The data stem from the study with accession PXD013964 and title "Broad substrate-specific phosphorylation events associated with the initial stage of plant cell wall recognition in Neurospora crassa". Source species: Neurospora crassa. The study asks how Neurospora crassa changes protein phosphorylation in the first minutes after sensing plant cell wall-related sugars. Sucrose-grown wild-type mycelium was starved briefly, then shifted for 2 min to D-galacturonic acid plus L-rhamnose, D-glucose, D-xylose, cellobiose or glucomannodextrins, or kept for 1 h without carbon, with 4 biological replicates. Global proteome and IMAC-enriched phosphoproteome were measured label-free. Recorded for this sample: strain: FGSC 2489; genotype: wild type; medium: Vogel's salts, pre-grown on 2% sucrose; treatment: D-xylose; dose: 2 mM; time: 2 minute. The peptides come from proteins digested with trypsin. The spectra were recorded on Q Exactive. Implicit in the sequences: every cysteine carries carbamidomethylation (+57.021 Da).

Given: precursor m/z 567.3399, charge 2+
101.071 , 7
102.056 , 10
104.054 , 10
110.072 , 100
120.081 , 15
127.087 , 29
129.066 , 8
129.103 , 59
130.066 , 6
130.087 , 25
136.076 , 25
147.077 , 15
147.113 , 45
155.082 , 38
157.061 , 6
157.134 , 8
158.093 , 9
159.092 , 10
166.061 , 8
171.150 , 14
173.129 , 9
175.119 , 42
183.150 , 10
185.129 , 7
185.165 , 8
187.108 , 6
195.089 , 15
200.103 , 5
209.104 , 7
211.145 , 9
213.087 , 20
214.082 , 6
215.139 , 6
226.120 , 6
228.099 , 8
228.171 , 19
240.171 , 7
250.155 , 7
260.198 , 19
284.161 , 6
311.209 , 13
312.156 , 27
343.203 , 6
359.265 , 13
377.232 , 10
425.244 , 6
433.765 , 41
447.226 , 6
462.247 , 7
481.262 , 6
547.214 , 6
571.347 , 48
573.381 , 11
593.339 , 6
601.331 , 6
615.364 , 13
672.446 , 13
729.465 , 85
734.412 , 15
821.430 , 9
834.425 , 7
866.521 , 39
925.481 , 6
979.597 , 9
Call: GPIHGVSVIVR
Est. probability: 99%
Mods: none
Calculated monoisotopic mass: 1132.6717 Da
Precursor mass error: -5.7 ppm
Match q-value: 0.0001
Protein match: Mitochondrial oxaloacetate transporter (NCU07884, Q7SB09)
Protein positions: 50-60
Organism: Neurospora crassa
Neutral mass: 1132.665 Da
Residues the ladder does not order: G1-P2, S7-V10
Matched peaks: 110.07 immonium H | 729.47 y(7) | 175.12 y(1) | 433.77 y(8)++ | 866.52 y(8) | 155.08 b(2) | 127.09 a(2) | 195.09 internal HG | 672.45 y(6) | 573.38 y(5) | 183.15 internal PI-CO | 979.60 y(9) | 158.09 y(1)-NH3 | 211.15 internal PI | 240.17 a(3) | 462.25 b(5) | 250.16 b(3)-H2O | 187.11 internal VS